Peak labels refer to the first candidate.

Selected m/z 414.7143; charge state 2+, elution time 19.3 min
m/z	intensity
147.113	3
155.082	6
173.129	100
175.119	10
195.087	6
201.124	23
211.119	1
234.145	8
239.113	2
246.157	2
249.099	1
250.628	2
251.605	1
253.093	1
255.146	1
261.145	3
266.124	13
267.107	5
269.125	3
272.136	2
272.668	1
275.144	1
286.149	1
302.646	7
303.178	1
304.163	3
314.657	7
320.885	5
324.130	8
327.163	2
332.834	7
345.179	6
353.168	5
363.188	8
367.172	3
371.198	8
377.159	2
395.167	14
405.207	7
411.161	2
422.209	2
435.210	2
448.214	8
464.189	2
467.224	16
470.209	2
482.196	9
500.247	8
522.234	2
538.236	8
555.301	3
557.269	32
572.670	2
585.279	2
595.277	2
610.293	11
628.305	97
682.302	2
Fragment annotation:
147.11,y1 +K
234.15,y2 +S
363.19,y3 +E
500.25,y4 +H
250.63,y4++
557.27,y5 +G
628.31,y6 +A
314.66,y6++
371.20,y7++ +L
201.12,b2 +SL
345.18,y3-H2O
610.29,y6-H2O
173.13,a2
195.09,internal-GH
239.11,internal-HE-CO
249.10,internal-HE-H2O
266.12,internal-AGH
267.11,internal-HE
324.13,internal-GHE
395.17,internal-AGHE
411.16,internal-GHES
First choice: SLAGHESK
Estimated probability: 0.99
Other possibilities: none close
Mods: none
Chemical formula: C34H57N11O13
Calculated monoisotopic mass: 827.4137 Da
Precursor mass error: +0.4 ppm
Share of listed intensity explained: 73%
Bond coverage: 7 of 7
Observed mass: 827.414 Da

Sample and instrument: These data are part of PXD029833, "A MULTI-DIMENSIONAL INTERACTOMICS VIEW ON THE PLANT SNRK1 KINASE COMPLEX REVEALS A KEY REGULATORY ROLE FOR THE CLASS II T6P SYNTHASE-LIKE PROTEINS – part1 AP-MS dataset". The material is from Arabidopsis thaliana. The digestion used trypsin.